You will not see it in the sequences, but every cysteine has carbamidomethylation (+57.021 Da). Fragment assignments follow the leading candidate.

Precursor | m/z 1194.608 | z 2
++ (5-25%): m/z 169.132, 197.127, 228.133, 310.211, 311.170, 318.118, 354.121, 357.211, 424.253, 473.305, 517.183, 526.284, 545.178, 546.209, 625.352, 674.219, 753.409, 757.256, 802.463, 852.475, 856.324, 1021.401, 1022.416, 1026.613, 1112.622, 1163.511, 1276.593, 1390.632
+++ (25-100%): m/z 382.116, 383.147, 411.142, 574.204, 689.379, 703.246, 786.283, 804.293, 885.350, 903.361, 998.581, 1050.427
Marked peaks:
| m/z | ion |
|---|---|
| 473.305 | y4 |
| 689.379 | y6 |
| 802.463 | y7 |
| 998.581 | y9 |
| 1112.622 | y10 |
| 411.142 | b3 |
| 574.204 | b4 |
| 703.246 | b5 |
| 804.293 | b6 |
| 903.361 | b7 |
| 1050.427 | b8 |
| 1163.511 | b9 |
| 1276.593 | b10 |
| 1390.632 | b11 |
| 357.211 | y3-NH3 |
| 786.283 | b6-H2O |
| 885.350 | b7-H2O |
| 383.147 | a3 |
| 546.209 | a4 |
| 169.132 | internal PV-CO |
| 197.127 | internal PV |
| 228.133 | internal LN |
| 310.211 | internal PVL |
| 311.170 | internal NPV |
| 424.253 | internal LNPV |
| 526.284 | internal PVLSE |
| 625.352 | internal PVLSEV |
Sequence: (+27.99)-MNHYETVFILNPVLSEVQVK
Match confidence: 85%
Other contenders: anything else (15%)
Mods: formylation on the N-terminus | Calculated mass: 2387.2195 Da | Share of listed intensity explained: 78% | Protein: Small ribosomal subunit protein bS6 (rpsF, A5FE77) | Neutral mass: 2387.201 Da

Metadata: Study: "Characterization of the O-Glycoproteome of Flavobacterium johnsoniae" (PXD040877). In terms of species, the sample is from Flavobacterium johnsoniae UW101. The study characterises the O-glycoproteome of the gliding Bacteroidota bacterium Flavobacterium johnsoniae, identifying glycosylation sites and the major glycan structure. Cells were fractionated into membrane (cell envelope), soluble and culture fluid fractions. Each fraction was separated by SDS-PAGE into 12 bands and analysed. Recorded for this sample: strain: UW101; material: soluble fraction; extract: SDS-PAGE gel bands, trypsin digest. Cleaved with trypsin. Data were collected on Orbitrap Fusion Lumos.